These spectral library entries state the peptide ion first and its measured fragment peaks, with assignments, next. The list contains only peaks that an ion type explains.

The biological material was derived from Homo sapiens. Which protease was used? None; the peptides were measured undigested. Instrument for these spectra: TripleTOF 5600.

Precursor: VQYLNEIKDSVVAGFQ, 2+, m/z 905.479
120.083	75	imm(F)
136.073	57	imm(Y)
147.076	100	y1
228.132	83	b2
391.203	57	b3
422.207	75	y4
587.294	54	b10-NH3²⁺
600.325	51	b5-H2O
601.316	31	b5-NH3
618.305	39	b5
730.359	58	b6-NH3
842.435	30	b7-H2O
860.443	41	b7
988.529	54	b8
1103.608	34	b9
1172.603	38	b10-H2O
1459.819	38	b13
Assignment confidence: 99%